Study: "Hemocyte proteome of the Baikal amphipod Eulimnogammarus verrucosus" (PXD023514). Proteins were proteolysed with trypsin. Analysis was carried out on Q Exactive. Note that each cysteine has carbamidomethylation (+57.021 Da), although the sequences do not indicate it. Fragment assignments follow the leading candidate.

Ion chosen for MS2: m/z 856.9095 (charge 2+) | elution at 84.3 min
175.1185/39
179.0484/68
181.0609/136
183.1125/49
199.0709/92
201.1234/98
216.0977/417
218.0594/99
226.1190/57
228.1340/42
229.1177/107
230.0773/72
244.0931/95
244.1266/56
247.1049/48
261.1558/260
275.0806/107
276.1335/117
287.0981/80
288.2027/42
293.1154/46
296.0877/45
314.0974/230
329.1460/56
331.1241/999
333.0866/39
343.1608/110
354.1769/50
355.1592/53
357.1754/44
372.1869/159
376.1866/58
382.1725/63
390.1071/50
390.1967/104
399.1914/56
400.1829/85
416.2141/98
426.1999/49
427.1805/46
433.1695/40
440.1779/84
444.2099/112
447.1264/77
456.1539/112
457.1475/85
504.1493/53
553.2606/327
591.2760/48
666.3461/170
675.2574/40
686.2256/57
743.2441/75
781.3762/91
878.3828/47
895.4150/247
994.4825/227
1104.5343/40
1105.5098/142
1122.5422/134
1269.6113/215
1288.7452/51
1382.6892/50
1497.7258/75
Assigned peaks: 261.1558: y2 +NK | 390.1967: y3 +E | 553.2606: y4 +Y | 666.3461: y5 +L | 781.3762: y6 +D | 895.4150: y7 +N | 994.4825: y8 +V | 1122.5422: y9 +Q | 1269.6113: y10 +F | 1382.6892: y11 +L | 1497.7258: y12 +D | 216.0977: b2 +SQ | 331.1241: b3 +D | 444.2099: b4 +L | 591.2760: b5 +F | 244.1266: y2-NH3 | 372.1869: y3-H2O | 878.3828: y7-NH3 | 1104.5343: y9-H2O | 1105.5098: y9-NH3 | 199.0709: b2-NH3 | 314.0974: b3-NH3 | 426.1999: b4-H2O | 427.1805: b4-NH3 | 416.2141: a4 | 201.1234: DL-CO internal | 228.1340: QV internal | 229.1177: DL internal | 230.0773: ND internal | 244.0931: QD internal | 276.1335: FQ internal | 293.1154: YE internal | 329.1460: VND internal | 343.1608: NDL internal | 357.1754: QDL internal | 376.1866: DLF internal
Possible sequences:
  SQDLFQVNDLYENK 99%
Mods: none | Molecular formula: C75H113N19O27 | Precursor neutral mass: 1711.804 Da | Order not fixed by the main ion series: S1-Q2, N13-K14